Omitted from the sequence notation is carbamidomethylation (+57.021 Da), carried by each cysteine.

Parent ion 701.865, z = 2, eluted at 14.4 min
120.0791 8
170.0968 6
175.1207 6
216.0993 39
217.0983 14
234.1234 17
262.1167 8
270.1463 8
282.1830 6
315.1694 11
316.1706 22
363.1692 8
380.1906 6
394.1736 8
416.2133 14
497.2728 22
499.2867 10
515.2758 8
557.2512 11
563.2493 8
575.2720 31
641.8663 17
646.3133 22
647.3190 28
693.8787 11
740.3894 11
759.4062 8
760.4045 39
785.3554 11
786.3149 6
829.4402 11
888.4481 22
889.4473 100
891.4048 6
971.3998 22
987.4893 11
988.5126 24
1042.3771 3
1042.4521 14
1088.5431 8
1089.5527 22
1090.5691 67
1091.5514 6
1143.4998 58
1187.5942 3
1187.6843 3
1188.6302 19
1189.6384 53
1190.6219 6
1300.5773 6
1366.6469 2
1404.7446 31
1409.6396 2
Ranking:
1. SQVTVEIAPTSDR (confidence 0.99)
Chemical formula: C58H99N17O23
Calculated monoisotopic mass: 1401.7100 Da
Bonds covered: 8 of 12
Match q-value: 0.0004
Stretches of unproven order: S1-Q2, P9-D12
Explained peaks:
  175.1207 y1+
  216.0993 b2+
  270.1463 int. APT
  282.1830 int. IAP
  315.1694 b3+
  416.2133 b4+
  497.2728 b5-H2O+
  515.2758 b5+
  575.2720 y5+
  646.3133 y6+
  740.3894 b7-NH3+
  759.4062 y7+
  888.4481 y8+
  1088.5431 y10+
Probably mixed in: NFTAGEVEYCSK, charge 2, m/z 702.81; its peaks: b2+ 262.1167, b3+ 363.1692, y3+ 394.1736, y6+ 785.3554, y9+ 1042.4521, y10+ 1143.4998

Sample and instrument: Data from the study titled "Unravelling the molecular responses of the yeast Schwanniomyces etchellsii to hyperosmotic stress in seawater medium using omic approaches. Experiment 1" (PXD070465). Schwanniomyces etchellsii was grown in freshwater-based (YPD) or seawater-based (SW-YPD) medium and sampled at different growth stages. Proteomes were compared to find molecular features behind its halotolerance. Experimental condition: organism: Schwanniomyces etchellsii; strain: CECT 11406; material: yeast cells. Digestion was done with trypsin. What were the spectra measured on? TripleTOF 6600+.